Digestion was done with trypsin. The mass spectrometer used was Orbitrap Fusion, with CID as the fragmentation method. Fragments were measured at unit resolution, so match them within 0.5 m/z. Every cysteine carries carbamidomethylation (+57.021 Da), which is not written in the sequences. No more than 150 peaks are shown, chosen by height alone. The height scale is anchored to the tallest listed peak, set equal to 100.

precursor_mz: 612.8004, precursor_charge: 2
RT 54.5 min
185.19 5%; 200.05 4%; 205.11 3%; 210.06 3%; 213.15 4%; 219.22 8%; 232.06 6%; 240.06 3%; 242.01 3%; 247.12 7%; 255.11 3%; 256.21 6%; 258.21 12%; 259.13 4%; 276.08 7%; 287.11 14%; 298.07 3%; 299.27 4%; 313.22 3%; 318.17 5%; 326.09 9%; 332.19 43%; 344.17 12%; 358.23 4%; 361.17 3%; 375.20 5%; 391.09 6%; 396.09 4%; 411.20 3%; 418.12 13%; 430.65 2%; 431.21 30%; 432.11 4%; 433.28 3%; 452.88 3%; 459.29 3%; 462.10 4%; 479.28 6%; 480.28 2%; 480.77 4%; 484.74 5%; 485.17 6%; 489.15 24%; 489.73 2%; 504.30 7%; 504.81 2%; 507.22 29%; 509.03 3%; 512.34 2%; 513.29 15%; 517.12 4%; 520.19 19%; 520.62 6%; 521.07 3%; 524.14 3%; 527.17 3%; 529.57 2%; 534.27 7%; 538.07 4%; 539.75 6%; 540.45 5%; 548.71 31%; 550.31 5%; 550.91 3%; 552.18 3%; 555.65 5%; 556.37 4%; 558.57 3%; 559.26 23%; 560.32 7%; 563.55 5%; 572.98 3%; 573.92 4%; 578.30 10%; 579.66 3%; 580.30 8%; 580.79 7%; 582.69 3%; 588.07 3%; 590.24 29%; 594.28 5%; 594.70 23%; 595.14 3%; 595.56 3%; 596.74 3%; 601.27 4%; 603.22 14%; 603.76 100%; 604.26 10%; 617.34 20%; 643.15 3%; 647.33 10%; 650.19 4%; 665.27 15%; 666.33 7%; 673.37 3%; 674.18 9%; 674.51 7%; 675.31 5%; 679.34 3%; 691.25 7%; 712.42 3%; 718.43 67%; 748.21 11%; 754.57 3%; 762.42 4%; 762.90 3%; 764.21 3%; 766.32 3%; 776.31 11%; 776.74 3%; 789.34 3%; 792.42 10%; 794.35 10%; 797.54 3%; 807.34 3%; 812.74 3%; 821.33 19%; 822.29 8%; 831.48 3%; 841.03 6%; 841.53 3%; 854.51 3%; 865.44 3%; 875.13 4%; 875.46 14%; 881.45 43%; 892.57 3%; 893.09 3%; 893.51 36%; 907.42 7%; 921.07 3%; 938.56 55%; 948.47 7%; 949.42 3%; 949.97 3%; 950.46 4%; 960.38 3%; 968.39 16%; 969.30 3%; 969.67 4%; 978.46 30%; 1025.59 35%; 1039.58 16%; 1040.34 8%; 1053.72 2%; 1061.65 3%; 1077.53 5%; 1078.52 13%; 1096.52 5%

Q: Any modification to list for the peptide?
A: Negative.

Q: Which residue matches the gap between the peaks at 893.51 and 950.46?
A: Spacing 56.95 -> glycine (G), residue mass 57.02.

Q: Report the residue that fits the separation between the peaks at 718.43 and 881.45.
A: The interval measures 163.02 and matches tyrosine (Y), residue mass 163.06.

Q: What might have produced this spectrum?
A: GAASGYTWVGQK (0.99)

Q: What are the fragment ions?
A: 200.05: b3+ | 258.21: y2-NH3+ | 287.11: b4+ | 326.09: b5-H2O+ | 332.19: y3+ | 344.17: b5+ | 431.21: y4+ | 432.11: y4+ 13C | 489.15: b6-H2O+ | 507.22: b6+ | 513.29: y9++ | 548.71: y10++ | 580.30: a7+ | 590.24: b7-H2O+ | 603.76: p-H2O++ | 617.34: y5+ | 718.43: y6+ | 776.31: b8-H2O+ | 794.35: b8+ | 875.46: b9-H2O+ | 881.45: y7+ | 893.51: b9+ | 938.56: y8+ | 950.46: b10+ | 1025.59: y9+ | 1078.52: b11+ | 1096.52: y10+

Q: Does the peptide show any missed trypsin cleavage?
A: No missed cleavages.

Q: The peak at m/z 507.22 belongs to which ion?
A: The m/z 507.22 peak is b6+, meaning the first 6 residues (GAASGY), charge 1+.